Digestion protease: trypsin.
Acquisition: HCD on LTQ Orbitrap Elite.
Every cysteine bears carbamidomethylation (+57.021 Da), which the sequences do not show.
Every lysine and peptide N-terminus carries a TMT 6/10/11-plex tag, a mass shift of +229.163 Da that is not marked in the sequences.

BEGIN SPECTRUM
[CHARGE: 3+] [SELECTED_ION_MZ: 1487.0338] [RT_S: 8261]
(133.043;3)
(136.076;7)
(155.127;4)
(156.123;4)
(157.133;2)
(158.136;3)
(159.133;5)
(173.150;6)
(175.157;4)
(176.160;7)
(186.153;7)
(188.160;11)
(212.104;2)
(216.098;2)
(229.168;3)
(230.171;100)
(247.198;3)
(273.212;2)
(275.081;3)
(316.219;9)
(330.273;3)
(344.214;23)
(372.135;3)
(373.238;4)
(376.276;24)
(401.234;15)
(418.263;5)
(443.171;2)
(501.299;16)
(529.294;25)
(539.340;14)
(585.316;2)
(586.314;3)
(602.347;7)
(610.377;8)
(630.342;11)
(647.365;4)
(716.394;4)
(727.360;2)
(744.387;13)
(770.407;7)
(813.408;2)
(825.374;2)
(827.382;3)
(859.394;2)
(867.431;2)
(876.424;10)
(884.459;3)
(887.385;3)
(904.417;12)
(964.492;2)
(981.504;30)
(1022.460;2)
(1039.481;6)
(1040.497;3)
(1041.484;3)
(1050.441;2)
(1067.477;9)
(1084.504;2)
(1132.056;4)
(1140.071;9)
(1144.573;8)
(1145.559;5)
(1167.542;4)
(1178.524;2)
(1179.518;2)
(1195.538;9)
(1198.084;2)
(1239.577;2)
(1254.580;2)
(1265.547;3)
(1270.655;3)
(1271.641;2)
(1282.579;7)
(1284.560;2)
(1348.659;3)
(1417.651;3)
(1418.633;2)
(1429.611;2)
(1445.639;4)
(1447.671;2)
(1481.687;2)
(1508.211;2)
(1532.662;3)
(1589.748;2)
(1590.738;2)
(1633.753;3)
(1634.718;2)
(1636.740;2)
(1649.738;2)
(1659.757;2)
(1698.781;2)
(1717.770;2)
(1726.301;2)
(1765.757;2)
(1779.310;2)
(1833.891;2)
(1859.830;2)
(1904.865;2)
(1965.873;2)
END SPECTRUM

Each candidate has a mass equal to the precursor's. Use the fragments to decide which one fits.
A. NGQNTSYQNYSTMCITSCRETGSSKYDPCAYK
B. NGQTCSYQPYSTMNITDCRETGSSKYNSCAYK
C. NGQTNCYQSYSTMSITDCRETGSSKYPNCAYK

Best fit: C
The matched b and y ions number 10 for A, 9 for B and 19 for C.

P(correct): 0.99
Peaks accounted for: 376.276 = y1; 539.340 = y2; 610.377 = y3; 770.407 = y4; 884.459 = y5; 981.504 = y6; 1144.573 = y7; 1140.071 = y15^2+; 344.214 = b1; 401.234 = b2; 529.294 = b3; 630.342 = b4; 744.387 = b5; 904.417 = b6; 1067.477 = b7; 1195.538 = b8; 1282.579 = b9; 1445.639 = b10; 1532.662 = b11; 867.431 = y5-NH3; 727.360 = b5-NH3; 887.385 = b6-NH3; 1265.547 = b9-NH3; 1649.738 = b25-NH3^2+; 1779.310 = b27-H2O^2+; 316.219 = a1; 373.238 = a2; 501.299 = a3; 602.347 = a4; 716.394 = a5; 876.424 = a6; 1039.481 = a7; 1167.542 = a8; 1254.580 = a9; 212.104 = int(PN); 216.098 = int(TN); 275.081 = int(NC); 372.135 = int(PNC); 443.171 = int(PNCA); 133.043 = imm C(cam); 136.076 = imm Y; 230.171 = cleaved tag